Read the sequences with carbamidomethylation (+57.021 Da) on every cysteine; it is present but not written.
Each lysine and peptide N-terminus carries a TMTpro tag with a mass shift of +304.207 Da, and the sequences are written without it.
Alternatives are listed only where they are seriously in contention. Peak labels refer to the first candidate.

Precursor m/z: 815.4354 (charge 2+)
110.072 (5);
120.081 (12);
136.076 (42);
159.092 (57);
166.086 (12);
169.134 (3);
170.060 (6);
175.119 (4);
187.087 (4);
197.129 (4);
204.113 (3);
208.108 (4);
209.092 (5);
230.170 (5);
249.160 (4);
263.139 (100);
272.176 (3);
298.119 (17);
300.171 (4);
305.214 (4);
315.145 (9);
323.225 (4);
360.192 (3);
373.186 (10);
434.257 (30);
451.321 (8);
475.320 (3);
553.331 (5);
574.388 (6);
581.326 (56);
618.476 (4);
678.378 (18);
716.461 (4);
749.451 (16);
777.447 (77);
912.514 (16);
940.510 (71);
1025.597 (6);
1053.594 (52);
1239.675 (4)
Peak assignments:
166.086: y(1) +F
263.139: y(2) +P
434.257: b(1) +E
581.326: b(2) +F
678.378: b(3) +P
777.447: b(4) +V
940.510: b(5) +Y
1053.594: b(6) +L
1239.675: b(7) +W
373.186: y(3)-H2O
553.331: a(2)
749.451: a(4)
912.514: a(5)
1025.597: a(6)
169.134: int(PV-CO)
197.129: int(PV)
272.176: int(LW-CO)
300.171: int(LW)
315.145: int(WQ)
360.192: int(PVY)
120.081: F immonium
136.076: Y immonium
159.092: W immonium
305.214: intact tag
Match: EFPVYLWQPF, 0.99
Chemical formula: C77[13C]7H113N13[15N]2O18 | Monoisotopic mass: 1628.8564 Da | Mass error: -0.1 ppm | Bonds covered: 9 of 9 | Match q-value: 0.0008 | Protein: Protein Niban (FAM129A, A0A9F2R2V3) | Location: 161-170 | Organism: Python bivittatus | Observed mass: 1628.856 Da | Residues the ladder does not order: none

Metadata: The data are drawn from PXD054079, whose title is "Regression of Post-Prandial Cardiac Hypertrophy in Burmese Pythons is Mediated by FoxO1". The sample is from Python bivittatus. Recorded for this sample: material: heart ventricle tissue; mixed: pooled feeding timepoints (TMT multiplex). Digestion: trypsin. The spectra were recorded on Q Exactive HF-X. Where isotope peaks gave a fragment's charge, it was converted to its singly charged m/z.